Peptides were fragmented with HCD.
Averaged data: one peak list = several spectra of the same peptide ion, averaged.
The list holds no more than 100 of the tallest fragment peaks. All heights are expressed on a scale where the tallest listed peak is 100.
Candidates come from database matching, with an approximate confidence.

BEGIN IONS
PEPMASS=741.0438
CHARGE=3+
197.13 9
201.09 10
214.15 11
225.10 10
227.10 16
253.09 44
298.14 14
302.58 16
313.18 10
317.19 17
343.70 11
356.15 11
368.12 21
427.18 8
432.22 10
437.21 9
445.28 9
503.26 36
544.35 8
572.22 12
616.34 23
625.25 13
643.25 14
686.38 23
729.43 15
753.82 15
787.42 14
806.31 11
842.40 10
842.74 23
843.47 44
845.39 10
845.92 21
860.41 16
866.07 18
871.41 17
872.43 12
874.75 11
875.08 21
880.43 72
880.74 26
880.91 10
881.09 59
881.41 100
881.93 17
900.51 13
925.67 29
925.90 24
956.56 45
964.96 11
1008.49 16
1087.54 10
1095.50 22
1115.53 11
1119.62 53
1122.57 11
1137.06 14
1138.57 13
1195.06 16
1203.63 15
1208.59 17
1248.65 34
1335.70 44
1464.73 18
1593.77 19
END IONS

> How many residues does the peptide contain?
Residue count: 20.

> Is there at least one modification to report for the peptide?
Yes (oxidation on M1).

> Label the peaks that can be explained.
| m/z | ion |
|---|---|
| 317.19 | y3 |
| 432.22 | y4 |
| 503.26 | y5 |
| 616.34 | y6 |
| 729.43 | y7 |
| 843.47 | y8 |
| 956.56 | y9 |
| 1119.62 | y10 |
| 1248.65 | y11 |
| 1335.70 | y12 |
| 1464.73 | y13 |
| 1593.77 | y14 |
| 845.92 | y15²⁺ |
| 872.43 | y16-H2O²⁺ |
| 197.13 | b2-CH4SO |
| 298.14 | int(APE) |
| 356.15 | int(PEE) |
| 427.18 | int(APEE) |
| 572.22 | int(PEESE) |

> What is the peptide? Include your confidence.
M[Oxidation]LAKAPEESEYLNLIADAAR
How sure: 0.99